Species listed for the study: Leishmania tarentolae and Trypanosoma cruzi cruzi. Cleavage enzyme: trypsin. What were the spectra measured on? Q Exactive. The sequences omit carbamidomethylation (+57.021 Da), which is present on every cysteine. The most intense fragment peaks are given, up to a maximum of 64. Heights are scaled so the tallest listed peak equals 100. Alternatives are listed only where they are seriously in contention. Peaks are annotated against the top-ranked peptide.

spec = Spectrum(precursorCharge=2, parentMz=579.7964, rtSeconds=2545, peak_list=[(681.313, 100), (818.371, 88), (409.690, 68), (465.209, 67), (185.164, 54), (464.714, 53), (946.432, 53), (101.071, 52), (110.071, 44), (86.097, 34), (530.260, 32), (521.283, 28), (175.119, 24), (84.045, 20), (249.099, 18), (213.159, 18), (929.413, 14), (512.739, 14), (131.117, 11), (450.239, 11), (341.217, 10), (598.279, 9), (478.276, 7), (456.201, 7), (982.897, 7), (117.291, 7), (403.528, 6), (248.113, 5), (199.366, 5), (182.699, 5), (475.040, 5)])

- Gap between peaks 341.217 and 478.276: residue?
  The gap equals 137.059 and corresponds to histidine (H), which has a residue mass of 137.059.

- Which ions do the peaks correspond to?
    175.12 y1
  521.28 y4
  681.31 y5
  818.37 y6
  409.69 y6(2+)
  946.43 y7
  530.26 y8(2+)
  213.16 b2
  341.22 b3
  478.28 b4
  929.41 y7-NH3
  465.21 y7-NH3(2+)
  185.16 a2
  84.05 imm(Q-NH3)
  86.10 imm(L/I)
  101.07 imm(Q)
  110.07 imm(H)

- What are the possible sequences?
  VLQHCAFQR (0.99)

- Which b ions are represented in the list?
  b2, b3 and b4.

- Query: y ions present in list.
  y1, y4, y5, y6, y7 and y8.

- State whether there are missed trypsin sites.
  None.